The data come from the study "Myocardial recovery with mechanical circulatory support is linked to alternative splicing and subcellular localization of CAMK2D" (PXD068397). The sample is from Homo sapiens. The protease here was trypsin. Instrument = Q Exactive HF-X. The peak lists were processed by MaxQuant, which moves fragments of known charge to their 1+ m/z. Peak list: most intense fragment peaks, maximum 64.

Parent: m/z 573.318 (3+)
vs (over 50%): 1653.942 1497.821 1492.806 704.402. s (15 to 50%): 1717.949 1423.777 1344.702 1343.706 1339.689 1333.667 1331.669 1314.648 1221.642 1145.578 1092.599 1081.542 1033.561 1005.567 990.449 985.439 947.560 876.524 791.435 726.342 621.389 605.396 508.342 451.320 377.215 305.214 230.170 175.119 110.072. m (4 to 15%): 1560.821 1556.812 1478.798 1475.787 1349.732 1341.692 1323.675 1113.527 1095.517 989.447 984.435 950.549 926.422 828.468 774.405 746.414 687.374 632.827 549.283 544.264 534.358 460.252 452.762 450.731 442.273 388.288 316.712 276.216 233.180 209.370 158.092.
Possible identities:
- (+304.21)-RQDSLESM(+15.99)K(+304.21) (prob. 99%)
Matched intensity: 25% | From protein: Desmoplakin (DSP, P15924) | Position in protein: 908-916
Peak identities:
m/z 305.21: intact tag
m/z 451.32: y1
m/z 452.76: b5^2+
m/z 534.36: y2-CH4SO
m/z 621.39: y3-CH4SO
m/z 687.37: b3-NH3
m/z 704.40: b3
m/z 774.41: b4-NH3
m/z 791.44: b4
m/z 950.55: y6-CH4SO
m/z 1005.57: a6
m/z 1033.56: b6
m/z 1717.95: p